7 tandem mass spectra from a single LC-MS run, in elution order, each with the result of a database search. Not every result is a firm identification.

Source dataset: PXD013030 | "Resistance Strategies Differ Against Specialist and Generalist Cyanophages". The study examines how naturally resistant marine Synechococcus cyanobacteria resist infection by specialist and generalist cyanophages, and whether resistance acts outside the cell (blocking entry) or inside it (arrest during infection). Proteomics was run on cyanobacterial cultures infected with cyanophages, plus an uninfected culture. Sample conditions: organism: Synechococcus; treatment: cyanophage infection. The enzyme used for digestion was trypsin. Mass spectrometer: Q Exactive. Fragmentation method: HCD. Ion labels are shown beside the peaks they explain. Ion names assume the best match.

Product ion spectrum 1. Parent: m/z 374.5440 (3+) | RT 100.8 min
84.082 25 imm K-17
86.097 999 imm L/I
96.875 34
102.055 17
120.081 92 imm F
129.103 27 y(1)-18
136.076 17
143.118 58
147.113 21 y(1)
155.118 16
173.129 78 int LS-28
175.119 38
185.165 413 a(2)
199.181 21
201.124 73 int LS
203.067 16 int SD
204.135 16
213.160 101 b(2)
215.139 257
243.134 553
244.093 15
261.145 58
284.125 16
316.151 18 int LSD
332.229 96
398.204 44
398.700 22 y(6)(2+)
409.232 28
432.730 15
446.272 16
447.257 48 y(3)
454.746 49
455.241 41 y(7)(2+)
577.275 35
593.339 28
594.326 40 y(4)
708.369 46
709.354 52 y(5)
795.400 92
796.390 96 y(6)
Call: LVLSDFNK[Carboxymethyl]K (more likely than not)

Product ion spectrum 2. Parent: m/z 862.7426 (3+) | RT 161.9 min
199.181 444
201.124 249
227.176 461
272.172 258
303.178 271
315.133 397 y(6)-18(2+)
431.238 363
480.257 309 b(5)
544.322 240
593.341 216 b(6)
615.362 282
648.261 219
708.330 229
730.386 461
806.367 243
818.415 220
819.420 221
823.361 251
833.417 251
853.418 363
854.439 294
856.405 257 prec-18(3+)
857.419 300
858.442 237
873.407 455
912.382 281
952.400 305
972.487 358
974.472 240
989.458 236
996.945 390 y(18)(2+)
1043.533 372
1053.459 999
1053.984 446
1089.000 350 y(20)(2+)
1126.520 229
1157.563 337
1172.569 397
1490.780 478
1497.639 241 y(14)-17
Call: VATHALSLYDATEGLMHQDDGQGR isolated at M+1 (about even)

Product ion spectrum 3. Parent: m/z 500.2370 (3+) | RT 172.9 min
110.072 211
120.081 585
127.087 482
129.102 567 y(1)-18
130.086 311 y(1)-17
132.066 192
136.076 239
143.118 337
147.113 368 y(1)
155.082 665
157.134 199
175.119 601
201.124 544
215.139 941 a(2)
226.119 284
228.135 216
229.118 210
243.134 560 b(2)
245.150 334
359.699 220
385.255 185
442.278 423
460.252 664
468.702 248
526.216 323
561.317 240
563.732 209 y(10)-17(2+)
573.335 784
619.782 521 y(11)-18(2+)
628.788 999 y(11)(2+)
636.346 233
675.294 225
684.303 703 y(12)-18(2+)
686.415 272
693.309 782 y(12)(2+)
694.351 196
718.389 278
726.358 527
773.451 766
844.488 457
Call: LEIQDIADDISTK, carrying a calcium ion in place of two protons (+37.947 Da) at an undetermined site (about even)

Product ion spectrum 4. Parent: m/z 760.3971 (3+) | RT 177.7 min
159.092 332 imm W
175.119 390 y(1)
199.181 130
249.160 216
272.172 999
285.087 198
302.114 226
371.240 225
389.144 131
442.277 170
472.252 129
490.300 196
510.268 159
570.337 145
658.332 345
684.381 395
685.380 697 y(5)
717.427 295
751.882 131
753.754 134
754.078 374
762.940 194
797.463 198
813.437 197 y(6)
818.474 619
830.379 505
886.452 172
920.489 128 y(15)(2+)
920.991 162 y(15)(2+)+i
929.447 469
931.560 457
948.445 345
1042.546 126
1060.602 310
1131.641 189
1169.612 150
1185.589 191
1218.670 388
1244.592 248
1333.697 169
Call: GPN[Deamidated]GLSLDKLQNDIQPWQVR (about even)

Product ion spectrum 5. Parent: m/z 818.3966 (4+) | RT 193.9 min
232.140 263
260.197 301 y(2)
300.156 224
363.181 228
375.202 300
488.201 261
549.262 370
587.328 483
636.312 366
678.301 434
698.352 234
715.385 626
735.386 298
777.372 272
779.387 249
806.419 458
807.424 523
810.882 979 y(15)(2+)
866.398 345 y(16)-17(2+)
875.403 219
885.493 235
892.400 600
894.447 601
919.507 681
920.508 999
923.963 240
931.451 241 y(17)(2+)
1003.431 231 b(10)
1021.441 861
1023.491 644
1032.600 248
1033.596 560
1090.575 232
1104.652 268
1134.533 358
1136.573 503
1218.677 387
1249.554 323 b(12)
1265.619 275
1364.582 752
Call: VDPETGEFAGVFSAIQPSDSDM[Oxidation]GGREVVDIK isolated at M+2 (about even)

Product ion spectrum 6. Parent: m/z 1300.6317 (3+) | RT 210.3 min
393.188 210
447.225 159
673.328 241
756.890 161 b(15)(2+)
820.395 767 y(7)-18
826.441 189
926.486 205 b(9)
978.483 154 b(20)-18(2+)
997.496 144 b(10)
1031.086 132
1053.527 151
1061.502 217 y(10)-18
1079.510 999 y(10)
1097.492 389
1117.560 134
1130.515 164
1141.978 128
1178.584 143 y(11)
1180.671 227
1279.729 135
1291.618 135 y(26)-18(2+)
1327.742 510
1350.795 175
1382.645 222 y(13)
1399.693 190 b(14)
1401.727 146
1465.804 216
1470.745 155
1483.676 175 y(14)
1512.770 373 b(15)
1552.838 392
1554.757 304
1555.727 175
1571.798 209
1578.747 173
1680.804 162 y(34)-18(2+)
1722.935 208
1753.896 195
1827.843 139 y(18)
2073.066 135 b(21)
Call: HLSLAEGFAASDTVLSSSSLVSSVATGM[Oxidation]VPSGW[Oxidation]SATTTR (less likely)

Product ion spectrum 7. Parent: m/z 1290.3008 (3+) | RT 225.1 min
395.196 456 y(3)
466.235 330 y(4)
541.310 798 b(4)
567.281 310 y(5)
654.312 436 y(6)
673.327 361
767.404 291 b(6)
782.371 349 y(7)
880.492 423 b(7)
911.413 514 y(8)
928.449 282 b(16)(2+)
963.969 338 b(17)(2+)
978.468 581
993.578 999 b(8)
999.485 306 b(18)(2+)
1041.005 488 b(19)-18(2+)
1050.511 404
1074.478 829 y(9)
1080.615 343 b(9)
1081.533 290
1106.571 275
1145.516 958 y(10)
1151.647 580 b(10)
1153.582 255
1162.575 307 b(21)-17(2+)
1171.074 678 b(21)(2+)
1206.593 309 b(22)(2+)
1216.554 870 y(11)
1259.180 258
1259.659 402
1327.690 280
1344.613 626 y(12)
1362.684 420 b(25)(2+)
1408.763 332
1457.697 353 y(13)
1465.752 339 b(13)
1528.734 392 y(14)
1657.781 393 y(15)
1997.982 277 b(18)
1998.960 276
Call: VRLD[Carbamidomethyl]PELLSAGQETC[Carbamidomethyl]EAATLEALQAAYEQSTATM[Oxidation]K (less likely) or [Carbamidomethyl]-VRLDPELLSAGQETC[Carbamidomethyl]EAATLEALQAAYEQSTATM[Oxidation]K (less likely)
Same sequence; the site is what is uncertain.